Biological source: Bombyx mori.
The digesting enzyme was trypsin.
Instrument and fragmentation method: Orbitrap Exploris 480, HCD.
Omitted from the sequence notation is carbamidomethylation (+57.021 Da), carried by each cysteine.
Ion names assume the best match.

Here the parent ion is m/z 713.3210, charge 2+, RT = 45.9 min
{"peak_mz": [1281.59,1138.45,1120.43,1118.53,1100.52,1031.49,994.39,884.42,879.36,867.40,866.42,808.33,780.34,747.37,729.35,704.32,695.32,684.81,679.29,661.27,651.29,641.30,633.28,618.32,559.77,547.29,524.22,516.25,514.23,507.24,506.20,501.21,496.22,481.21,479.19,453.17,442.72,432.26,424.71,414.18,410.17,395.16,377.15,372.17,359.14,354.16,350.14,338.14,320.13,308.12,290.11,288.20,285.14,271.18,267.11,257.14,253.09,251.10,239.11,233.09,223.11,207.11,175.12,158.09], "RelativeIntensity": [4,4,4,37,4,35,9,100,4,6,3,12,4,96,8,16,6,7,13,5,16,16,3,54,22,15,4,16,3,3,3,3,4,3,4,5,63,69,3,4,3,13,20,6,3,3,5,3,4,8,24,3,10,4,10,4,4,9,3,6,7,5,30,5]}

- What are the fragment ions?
  y1 175.12
y2 288.20
y4 432.26
y5 547.29
y6 618.32
y7 747.37
y8 884.42
y8++ 442.72
y9 1031.49
y9++ 516.25
y10 1118.53
y10++ 559.77
y11 1281.59
y11++ 641.30
y12++ 684.81
b3 308.12
b4 395.16
b6 679.29
b7 808.33
b8 879.36
b9 994.39
b11 1138.45
y1-NH3 158.09
y2-NH3 271.18
y7-H2O 729.35
y8-H2O 866.42
y8-NH3 867.40
y9-H2O++ 507.24
y10-H2O 1100.52
b3-H2O 290.11
b4-H2O 377.15
b5-H2O 524.22
b6-H2O 661.27
b11-H2O 1120.43
a6 651.29
a7 780.34
precursor-H2O++ 704.32
int. SY-CO 223.11
int. SY-H2O 233.09
int. HE-CO 239.11
int. SY 251.10
int. FH-CO 257.14
int. HE 267.11
int. FH 285.14
int. SFH-H2O 354.16
int. SFH 372.17
int. FHE 414.18
int. HEAD 453.17
int. SFHE 501.21

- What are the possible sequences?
  GSYSFHEADGSIR
Confidence in the match: very strong